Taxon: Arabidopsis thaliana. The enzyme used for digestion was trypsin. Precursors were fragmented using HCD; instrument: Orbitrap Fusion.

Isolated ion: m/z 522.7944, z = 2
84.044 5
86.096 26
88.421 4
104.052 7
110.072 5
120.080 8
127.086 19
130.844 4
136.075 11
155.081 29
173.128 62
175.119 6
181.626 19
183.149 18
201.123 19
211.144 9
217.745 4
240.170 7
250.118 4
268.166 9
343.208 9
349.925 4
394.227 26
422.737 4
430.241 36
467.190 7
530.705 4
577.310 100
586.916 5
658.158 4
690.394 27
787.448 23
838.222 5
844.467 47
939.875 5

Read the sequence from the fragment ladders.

The neutral mass is 1043.574 Da for the 2+ precursor at m/z 522.7944.

y series | from C-terminus | start H2O + H+ (19.018):
y1 175.119: +156.101 = R
y3 343.208: +168.089 = possibly A + P
y4 430.241: +87.033 = S
y5 577.310: +147.069 = F
y6 690.394: +113.084 = L/I
y7 787.448: +97.054 = P
y8 844.467: +57.019 = G
What is left from the last y ion to MH+: 200.11 = possibly L/I + S, or T + V

From these steps alone: <gap 200.11>GPLFS<gap 168.089>R. Each L may be isoleucine.

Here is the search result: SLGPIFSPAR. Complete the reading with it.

200.11 = SL (calculated 200.116)
168.089 = PA (calculated 168.090)
Its calculated mass is 1043.576 Da, and the precursor gives 1043.574.

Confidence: 0.99
Fragment ions: 86.096 = imm. L/I | 120.080 = imm. F | 127.086 = internal-GP-28 | 155.081 = internal-GP | 173.128 = a2 | 175.119 = y1 | 183.149 = internal-PI-28 | 201.123 = b2 | 211.144 = internal-PI | 268.166 = internal-LGP | 343.208 = y3 | 394.227 = y7^2 | 422.737 = y8^2 | 430.241 = y4 | 577.310 = y5 | 690.394 = y6 | 787.448 = y7 | 844.467 = y8